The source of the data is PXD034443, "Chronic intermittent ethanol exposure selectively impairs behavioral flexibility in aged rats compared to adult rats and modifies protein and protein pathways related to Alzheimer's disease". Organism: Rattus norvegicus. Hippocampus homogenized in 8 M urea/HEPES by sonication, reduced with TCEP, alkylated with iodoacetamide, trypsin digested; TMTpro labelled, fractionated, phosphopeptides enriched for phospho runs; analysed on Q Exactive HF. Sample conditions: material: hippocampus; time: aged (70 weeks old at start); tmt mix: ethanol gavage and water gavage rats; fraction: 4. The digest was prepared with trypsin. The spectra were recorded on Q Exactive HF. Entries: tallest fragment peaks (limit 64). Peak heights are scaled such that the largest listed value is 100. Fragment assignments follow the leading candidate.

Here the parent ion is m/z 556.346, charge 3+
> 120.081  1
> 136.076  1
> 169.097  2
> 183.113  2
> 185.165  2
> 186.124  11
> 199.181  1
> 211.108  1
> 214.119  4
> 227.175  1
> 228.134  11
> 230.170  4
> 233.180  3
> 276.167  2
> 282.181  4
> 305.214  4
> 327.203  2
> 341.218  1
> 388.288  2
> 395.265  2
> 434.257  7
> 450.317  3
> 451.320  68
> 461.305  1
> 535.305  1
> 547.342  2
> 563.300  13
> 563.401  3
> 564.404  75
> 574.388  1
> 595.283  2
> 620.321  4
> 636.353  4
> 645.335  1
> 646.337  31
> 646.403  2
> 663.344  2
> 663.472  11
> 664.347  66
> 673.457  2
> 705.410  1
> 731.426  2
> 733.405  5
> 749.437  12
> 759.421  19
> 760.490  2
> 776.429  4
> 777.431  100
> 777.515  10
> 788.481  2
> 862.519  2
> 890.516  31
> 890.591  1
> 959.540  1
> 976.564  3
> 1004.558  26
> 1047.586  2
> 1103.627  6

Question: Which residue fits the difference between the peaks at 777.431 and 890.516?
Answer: The gap equals 113.085 and corresponds to leucine or isoleucine (L/I), which has a residue mass of 113.084.

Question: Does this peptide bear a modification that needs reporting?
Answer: Yes. To be listed: a TMTpro tag on the N-terminus and a TMTpro tag on K9.

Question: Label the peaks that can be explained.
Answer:
451.320,y1
564.404,y2
663.472,y3
777.515,y4
890.591,y5
434.257,b1
563.300,b2
664.347,b3
777.431,b4
890.516,b5
1004.558,b6
1103.627,b7
760.490,y4-NH3
646.337,b3-H2O
759.421,b4-H2O
535.305,a2
636.353,a3
749.437,a4
862.519,a5
976.564,a6
186.124,int(NV-CO)
199.181,int(LL-CO)
214.119,int(NV)
227.175,int(LL)
228.134,int(LN)
327.203,int(LNV)
341.218,int(LLN)
305.214,tag ion

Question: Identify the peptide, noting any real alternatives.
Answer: (tmtpro)-EETLLNVIK(tmtpro) (0.99)

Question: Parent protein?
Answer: Inositol 1,4,5-trisphosphate-gated calcium channel ITPR1 (Itpr1, P29994), residues 2424 to 2432; the same sequence is also encoded elsewhere (other genes: 1).